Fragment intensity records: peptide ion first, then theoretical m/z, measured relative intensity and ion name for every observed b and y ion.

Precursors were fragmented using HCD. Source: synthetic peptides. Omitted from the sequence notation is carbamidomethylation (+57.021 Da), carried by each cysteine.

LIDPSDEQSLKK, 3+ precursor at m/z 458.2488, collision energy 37
[147.1128, 43] y1
[227.1754, 27] b2
[275.2078, 50] y2
[342.2024, 10] b3
[366.7162, 2] y6++
[388.2918, 16] y3
[424.2296, 3] y7++
[467.7456, 12] y8++
[475.3239, 34] y4
[516.2720, 90] y9++
[573.7855, 5] y10++
[603.3824, 19] y5
[732.4250, 33] y6
[847.4520, 46] y7
[934.4840, 100] y8
[1031.5367, 19] y9
[1146.5637, 3] y10

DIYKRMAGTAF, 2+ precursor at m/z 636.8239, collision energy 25
[166.0863, 100] y1
[229.1183, 40] b2
[237.1234, 40] y2
[518.7659, 40] b9++
[522.7684, 80] y9++
[554.2844, 100] b10++
[579.3104, 80] y10++
[753.3712, 20] y7
[878.4553, 40] b7
[881.4662, 40] y8
[1044.5295, 40] y9

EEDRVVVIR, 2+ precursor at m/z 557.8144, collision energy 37
[175.1190, 100] y1
[288.2030, 39] y2
[371.2583, 31] y6++
[387.2714, 15] y3
[428.7718, 28] y7++
[486.3398, 21] y4
[493.2931, 16] y8++
[530.2205, 9] b4
[585.4083, 18] y5
[728.3574, 13] b6
[827.4258, 49] b7
[940.5098, 18] b8

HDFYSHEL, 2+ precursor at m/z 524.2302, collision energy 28
[132.1019, 2] y1
[253.0931, 42] b2
[261.1445, 5] y2
[394.1616, 70] b6++
[398.2034, 12] y3
[400.1616, 9] b3
[458.6828, 100] b7++
[485.2354, 8] y4
[563.2249, 7] b4
[648.2988, 6] y5
[650.2569, 27] b5
[787.3158, 15] b6
[795.3672, 27] y6
[910.3941, 34] y7
[916.3584, 2] b7

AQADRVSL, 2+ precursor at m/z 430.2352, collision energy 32
[132.1019, 6] y1
[200.1030, 19] b2
[219.1339, 6] y2
[271.1401, 1] b3
[474.3035, 11] y4
[542.2681, 5] b5
[589.3304, 14] y5
[641.3365, 2] b6
[660.3675, 100] y6
[728.3686, 2] b7
[788.4261, 4] y7

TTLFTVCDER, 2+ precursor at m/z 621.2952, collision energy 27
[203.1026, 29] b2
[304.1616, 18] y2
[316.1867, 15] b3
[390.1713, 2] y6++
[419.1885, 4] y3
[463.2551, 5] b4
[463.7055, 5] y7++
[520.2475, 9] y8++
[564.3028, 2] b5
[579.2191, 28] y4
[678.2875, 33] y5
[779.3352, 95] y6
[926.4036, 100] y7
[1039.4877, 51] y8
[1140.5354, 2] y9

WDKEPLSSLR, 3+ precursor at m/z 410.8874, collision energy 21
[175.1190, 3] y1
[188.1212, 2] y3++
[231.6372, 5] y4++
[288.2030, 4] y2
[302.1135, 2] b2
[328.6556, 13] b5++
[336.7056, 9] y6++
[375.2350, 16] y3
[385.1976, 7] b6++
[401.2269, 2] y7++
[428.7136, 2] b7++
[430.2085, 2] b3
[462.2671, 100] y4
[465.2744, 7] y8++
[522.7878, 30] y9++
[559.2511, 8] b4
[575.3511, 6] y5
[656.3038, 11] b5
[672.4039, 12] y6
[769.3879, 2] b6
[801.4465, 5] y7

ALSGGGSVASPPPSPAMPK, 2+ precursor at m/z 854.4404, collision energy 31
[147.1128, 3] y1
[185.1284, 4] b2
[244.1656, 17] y2
[272.1605, 1] b3
[375.2061, 2] y3
[386.2034, 2] b5
[443.2249, 2] b6
[461.2468, 2] y9++
[530.2569, 4] b7
[543.2960, 17] y5
[629.3253, 3] b8
[630.3279, 2] y6
[700.3624, 4] b9
[727.3807, 10] y7
[787.3945, 3] b10
[824.4335, 24] y8
[921.4863, 100] y9
[1008.5182, 27] y10
[1079.5554, 27] y11
[1178.6238, 8] y12
[1265.6559, 3] y13
[1322.6772, 3] y14
[1379.6987, 2] y15
[1436.7202, 2] y16
[1523.7522, 2] y17

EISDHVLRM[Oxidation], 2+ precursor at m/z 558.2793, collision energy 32
[166.0532, 35] y1
[243.1339, 29] b2
[322.1544, 26] y2
[336.1865, 48] y5++
[393.7000, 15] y6++
[435.2384, 65] y3
[437.2160, 88] y7++
[475.7563, 44] b8++
[493.7580, 32] y8++
[534.3068, 68] y4
[582.2518, 21] b5
[671.3657, 55] y5
[681.3203, 15] b6
[786.3927, 24] y6
[794.4043, 9] b7
[873.4247, 100] y7
[950.5054, 6] b8

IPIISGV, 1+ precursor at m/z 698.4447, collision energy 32
[175.1077, 3] y2
[211.1441, 67] b2
[262.1397, 8] y3
[324.2282, 100] b3
[375.2238, 11] y4
[437.3122, 29] b4
[524.3442, 13] b5
[581.3657, 4] b6
[585.3607, 16] y6